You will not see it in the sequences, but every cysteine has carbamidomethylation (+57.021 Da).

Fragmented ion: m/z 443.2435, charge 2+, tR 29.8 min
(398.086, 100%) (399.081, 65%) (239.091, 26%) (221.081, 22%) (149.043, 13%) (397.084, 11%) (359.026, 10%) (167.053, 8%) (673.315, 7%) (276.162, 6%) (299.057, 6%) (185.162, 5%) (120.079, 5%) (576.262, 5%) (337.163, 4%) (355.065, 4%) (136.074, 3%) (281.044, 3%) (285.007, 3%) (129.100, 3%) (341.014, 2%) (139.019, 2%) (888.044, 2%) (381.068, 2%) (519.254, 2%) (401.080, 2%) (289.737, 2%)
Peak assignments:
m/z 276.162: y2 +TR
m/z 519.254: y4 +NE
m/z 673.315: y6 +PG
m/z 337.163: y6(2+)
m/z 185.162: a2
Possible sequences:
1. VIPGNETR | 90%
Elemental formula: C37H64N12O13
Calculated monoisotopic mass: 884.4716 Da
Bond coverage: 3 of 7
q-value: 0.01
Measured neutral mass: 884.472 Da
Stretches of unproven order: V1-I2, P3-G4, N5-E6, T7-R8

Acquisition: The study identifies Nicotiana benthamiana proteins that bind RNA fragments or signal sequences involved in selective small-RNA accumulation. RNA baits were used to trap interacting proteins, which were then identified by LC-MS/MS. Sample conditions: organism: Nicotiana benthamiana. The proteins were cleaved with trypsin. Fragmentation by HCD; spectra measured on Orbitrap Exploris 480.